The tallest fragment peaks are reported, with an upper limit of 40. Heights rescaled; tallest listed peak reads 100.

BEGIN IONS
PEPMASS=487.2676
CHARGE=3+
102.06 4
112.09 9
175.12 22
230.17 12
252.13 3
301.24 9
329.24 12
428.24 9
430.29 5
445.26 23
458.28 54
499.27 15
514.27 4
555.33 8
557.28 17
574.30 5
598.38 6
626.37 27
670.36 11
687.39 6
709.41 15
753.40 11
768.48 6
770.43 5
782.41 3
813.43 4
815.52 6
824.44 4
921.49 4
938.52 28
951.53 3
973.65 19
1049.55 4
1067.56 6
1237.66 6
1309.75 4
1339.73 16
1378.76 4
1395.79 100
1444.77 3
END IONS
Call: [TMT6plex]-VEPAM[Oxidation]IENRR (prob. 0.99)
Formula: C58[13C]4H107N18[15N]O19S; Calculated mass: 1458.7816 Da; Explained intensity: 58%; Cleavages seen: 8 of 9; Protein match: Elongation factor P (efp, P64038); Order not fixed by the main ion series: N8-R9
Interpreted peaks: 175.12 [y(1)], 445.26 [y(3)], 574.30 [y(4)], 687.39 [y(5)], 329.24 [b(1)], 458.28 [b(2)], 555.33 [b(3)], 626.37 [b(4)], 428.24 [y(3)-NH3], 557.28 [y(4)-NH3], 670.36 [y(5)-NH3], 770.43 [y(6)-CH4SO], 938.52 [y(8)-CH4SO], 1067.56 [y(9)-CH4SO], 709.41 [b(5)-CH4SO], 951.53 [b(7)-CH4SO], 301.24 [a(1)], 430.29 [a(2)], 598.38 [a(4)], 102.06 [imm E], 112.09 [imm R-NH3], 230.17 [whole tag]

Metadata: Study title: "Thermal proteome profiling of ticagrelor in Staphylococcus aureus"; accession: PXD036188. The sample material stems from Staphylococcus aureus. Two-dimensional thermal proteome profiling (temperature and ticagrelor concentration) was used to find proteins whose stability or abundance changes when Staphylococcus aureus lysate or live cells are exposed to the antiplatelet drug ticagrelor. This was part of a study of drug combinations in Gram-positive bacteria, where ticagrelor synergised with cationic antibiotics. Cells or lysate treated with ticagrelor doses, heated across a temperature range; soluble protein collected, processed by modified SP3, trypsin-digested, TMT-labelled, analysed by shotgun LC-MS/MS on a Q Exactive Orbitrap. Sample details: tmt mix: ticagrelor doses and temperatures (2D thermal proteome profiling). Protein cleavage by trypsin. The mass spectrometer was Q Exactive.